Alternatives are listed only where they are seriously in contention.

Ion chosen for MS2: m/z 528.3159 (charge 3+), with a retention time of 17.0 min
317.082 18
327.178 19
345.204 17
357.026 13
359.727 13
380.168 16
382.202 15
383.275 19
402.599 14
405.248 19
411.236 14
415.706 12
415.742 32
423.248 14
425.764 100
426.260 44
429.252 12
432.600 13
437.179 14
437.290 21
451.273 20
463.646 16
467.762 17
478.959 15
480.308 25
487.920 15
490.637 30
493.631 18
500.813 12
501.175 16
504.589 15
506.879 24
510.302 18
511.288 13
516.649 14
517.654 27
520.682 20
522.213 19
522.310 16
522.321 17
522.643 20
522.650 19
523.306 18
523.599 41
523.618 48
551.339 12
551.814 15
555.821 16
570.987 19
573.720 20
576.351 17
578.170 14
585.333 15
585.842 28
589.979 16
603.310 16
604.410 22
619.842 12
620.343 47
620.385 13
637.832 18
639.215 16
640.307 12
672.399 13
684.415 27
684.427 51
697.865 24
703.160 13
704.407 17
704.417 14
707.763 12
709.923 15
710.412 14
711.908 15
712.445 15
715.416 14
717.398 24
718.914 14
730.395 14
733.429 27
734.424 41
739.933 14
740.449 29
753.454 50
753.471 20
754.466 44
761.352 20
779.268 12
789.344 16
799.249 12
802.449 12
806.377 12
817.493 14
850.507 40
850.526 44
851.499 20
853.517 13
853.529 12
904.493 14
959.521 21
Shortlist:
1. NTYKLLPPKNPAVK, 90%
Chemical formula: C74H123N19O19; Precursor mass error: +1.0 ppm; Backbone bonds with an ion: 6 of 13; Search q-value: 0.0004; Protein: Copine-3 (Cpne3, Q8BT60); Residues: 520-533; Protein's organism: Mus musculus; Precursor neutral mass: 1581.926 Da; Residues whose order the peaks leave open: N1-T2, Y3-L5, P8-N10, P11-V13
What each peak is: 405.25 -> internal YKL, 411.24 -> internal KNPA, 415.74 -> b7++, 425.76 -> y8++, 511.29 -> y5-NH3, 522.31 -> p-H2O+++, 522.64 -> p-NH3+++, 585.33 -> b10++, 603.31 -> b5-NH3, 620.34 -> b5, 684.43 -> y12++, 709.92 -> b13-H2O++, 710.41 -> b13-NH3++, 715.42 -> b6-H2O, 718.91 -> b13++, 733.43 -> b6, 753.45 -> y7, 850.51 -> y8

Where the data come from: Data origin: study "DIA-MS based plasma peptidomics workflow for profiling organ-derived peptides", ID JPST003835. This one is from Mus musculus. Experimental condition: material: liver; extract: endogenous peptide extract. Keep in mind that nobody digested this sample with a protease before measuring it. Data acquired on timsTOF HT.